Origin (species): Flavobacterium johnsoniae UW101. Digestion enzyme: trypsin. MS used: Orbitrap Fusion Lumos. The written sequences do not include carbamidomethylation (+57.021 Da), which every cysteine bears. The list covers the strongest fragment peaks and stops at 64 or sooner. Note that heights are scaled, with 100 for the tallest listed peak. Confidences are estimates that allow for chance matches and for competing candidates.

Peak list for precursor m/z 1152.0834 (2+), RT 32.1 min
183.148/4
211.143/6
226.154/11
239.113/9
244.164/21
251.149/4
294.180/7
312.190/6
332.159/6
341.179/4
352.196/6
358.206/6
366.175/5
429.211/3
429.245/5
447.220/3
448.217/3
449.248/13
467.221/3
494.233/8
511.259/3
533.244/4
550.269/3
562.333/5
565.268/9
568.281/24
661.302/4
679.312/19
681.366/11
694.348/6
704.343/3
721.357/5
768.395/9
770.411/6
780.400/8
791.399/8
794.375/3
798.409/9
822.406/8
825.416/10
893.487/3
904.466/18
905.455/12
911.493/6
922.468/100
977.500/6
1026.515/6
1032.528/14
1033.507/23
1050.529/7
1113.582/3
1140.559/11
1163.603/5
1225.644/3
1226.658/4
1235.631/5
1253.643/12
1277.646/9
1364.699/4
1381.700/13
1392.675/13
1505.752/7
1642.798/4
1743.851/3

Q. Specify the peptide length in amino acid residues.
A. The peptide is 21 residues long.

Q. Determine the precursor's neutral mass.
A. In daltons, 2302.152, from (m/z − 1.00728) × 2.

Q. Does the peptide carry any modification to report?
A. Yes, this peptide has oxidation on H18.

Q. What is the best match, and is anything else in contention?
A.
* VSYPITHIDNIQPGSIGH[Oxidation]NPK	probable, 90%

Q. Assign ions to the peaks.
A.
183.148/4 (int. PI-CO)
211.143/6 (int. PI)
226.154/11 (y2-H2O)
239.113/9 (int. TH)
244.164/21 (y2)
251.149/4 (int. HI)
294.180/7 (int. PIT-H2O)
312.190/6 (int. PIT)
332.159/6 (b3-H2O)
341.179/4 (y3-NH3)
352.196/6 (int. ITH)
358.206/6 (y3)
366.175/5 (int. HID)
429.211/3 (b4-H2O)
429.245/5 (n/a)
447.220/3 (b4)
448.217/3 (n/a)
449.248/13 (int. PITH)
467.221/3 (int. THID)
494.233/8 (y4-NH3)
511.259/3 (y4)
533.244/4 (n/a)
550.269/3 (n/a)
562.333/5 (int. PITHI)
565.268/9 (int. PGSIGH[Oxidation])
568.281/24 (y5)
661.302/4 (n/a)
679.312/19 (n/a)
681.366/11 (y6)
694.348/6 (n/a)
704.343/3 (n/a)
721.357/5 (n/a)
768.395/9 (y7)
770.411/6 (a7)
780.400/8 (b7-H2O)
791.399/8 (n/a)
794.375/3 (n/a)
798.409/9 (b7)
822.406/8 (n/a)
825.416/10 (y8)
893.487/3 (b8-H2O)
904.466/18 (y9-H2O)
905.455/12 (n/a)
911.493/6 (b8)
922.468/100 (y9)
977.500/6 (y18++)
1026.515/6 (b9)
1032.528/14 (n/a)
1033.507/23 (y10-NH3)
1050.529/7 (y10)
1113.582/3 (n/a)
1140.559/11 (b10)
1163.603/5 (y11)
1225.644/3 (a11)
1226.658/4 (a11 iso1)
1235.631/5 (b11-H2O)
1253.643/12 (b11)
1277.646/9 (y12)
1364.699/4 (n/a)
1381.700/13 (b12)
1392.675/13 (y13)
1505.752/7 (y14)
1642.798/4 (n/a)
1743.851/3 (y16)

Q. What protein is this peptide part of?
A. Phosphoenolpyruvate carboxykinase (ATP) (pckA, A5FK68), residues 325 to 345.